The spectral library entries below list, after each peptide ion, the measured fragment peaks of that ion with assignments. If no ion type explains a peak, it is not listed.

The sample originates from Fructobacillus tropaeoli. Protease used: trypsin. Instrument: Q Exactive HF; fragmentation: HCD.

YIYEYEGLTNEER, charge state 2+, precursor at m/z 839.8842
84.045	22	imm(E-H2O)
86.097	618	imm(L/I)
102.056	19	imm(E)
136.076	999	imm(Y)
158.093	18	y1-NH3
175.119	108	y1
187.144	46	int(LT-CO)
197.128	38	int(LT-H2O)
215.139	49	int(LT)
249.160	983	a2
265.118	202	int(YE-CO)
277.155	446	b2
293.113	387	int(YE)
304.163	108	y2
350.132	18	int(YEG)
406.197	57	int(IYE)
433.203	26	y3
440.214	70	b3
456.177	95	int(YEY)
541.265	22	a4
547.246	46	y4
569.256	40	b4
648.293	73	y5
818.399	65	y7
ID confidence: 99%

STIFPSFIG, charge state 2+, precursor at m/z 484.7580
60.045	11	a1
70.066	55	imm(P)
76.040	10	y1
86.097	999	imm(L/I)
120.081	213	imm(F)
161.092	17	a2
167.081	27	int(PS-H2O)
171.076	12	b2-H2O
185.092	22	int(PS)
189.086	26	b2
189.123	74	y2
233.165	26	int(IF-CO)
235.105	12	int(SF)
261.160	18	int(IF)
284.161	80	b3-H2O
302.171	49	b3
314.149	68	int(FPS-H2O)
332.160	43	int(FPS)
431.230	11	b4-H2O
445.243	16	int(IFPS)
449.239	24	b4
615.314	19	b6-H2O
ID confidence: 98%

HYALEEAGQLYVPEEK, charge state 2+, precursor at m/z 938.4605
70.066	95	imm(P)
72.081	130	imm(V)
84.081	31	imm(K-NH3)
86.097	173	imm(L/I)
110.071	548	imm(H)
129.102	76	y1-H2O
130.087	55	y1-NH3
136.076	147	imm(Y)
147.112	97	y1
199.108	30	int(PE-CO)
227.102	105	int(PE)
235.107	38	int(YA)
258.144	189	y2-H2O
273.134	526	a2
276.155	238	y2
301.129	604	b2
354.155	215	b3-H2O
356.145	164	int(PEE)
372.166	172	b3
387.186	70	y3-H2O
405.199	29	y3
484.241	49	y4-H2O
485.249	119	b4
502.250	999	y4
601.317	104	y5
614.293	63	b5
ID confidence: 99%